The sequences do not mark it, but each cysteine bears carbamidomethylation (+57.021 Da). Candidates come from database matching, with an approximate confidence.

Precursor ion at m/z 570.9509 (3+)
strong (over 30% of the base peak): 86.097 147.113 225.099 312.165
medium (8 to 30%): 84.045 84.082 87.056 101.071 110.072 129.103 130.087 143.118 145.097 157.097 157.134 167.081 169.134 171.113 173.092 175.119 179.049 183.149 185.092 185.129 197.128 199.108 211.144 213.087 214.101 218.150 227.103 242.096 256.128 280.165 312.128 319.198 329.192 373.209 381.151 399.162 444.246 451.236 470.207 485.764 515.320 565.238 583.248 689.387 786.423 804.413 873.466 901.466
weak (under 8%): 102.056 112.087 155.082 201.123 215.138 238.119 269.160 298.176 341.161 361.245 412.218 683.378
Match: SHSSPSLNPDSSPVTAK, 99%
Modifications: none; Molecular formula: C71H115N21O28; Calculated mass: 1709.8220 Da; Mass error: +5.2 ppm; Matched intensity: 48%; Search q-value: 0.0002; Protein match: Pleckstrin and Sec7 domain containing 3 (PSD3, A0ABI7Z3Y4); Location: 1247-1263
Fragment assignments: 84.082 -> immonium K-NH3 | 86.097 -> immonium L/I | 87.056 -> immonium N | 110.072 -> immonium H | 129.103 -> y1-H2O+ | 130.087 -> y1-NH3+ | 147.113 -> y1+ | 201.123 -> y2-NH3+ | 218.150 -> y2+ | 225.099 -> b2+ | 280.165 -> int. PSL-H2O | 298.176 -> int. PSL | 312.128 -> b3+ | 319.198 -> y3+ | 381.151 -> b4-H2O+ | 399.162 -> b4+ | 412.218 -> int. PSLN | 451.236 -> y9++ | 515.320 -> y5+ | 565.238 -> b6-H2O+ | 583.248 -> b6+ | 689.387 -> y7+ | 804.413 -> y8+ | 901.466 -> y9+

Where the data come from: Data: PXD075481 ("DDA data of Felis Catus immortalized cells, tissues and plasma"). Taxon: Felis catus. Conditions of this sample: material: brain tissue; health: healthy. Digested with trypsin. The instrument was Q Exactive HF, and the fragmentation method was HCD.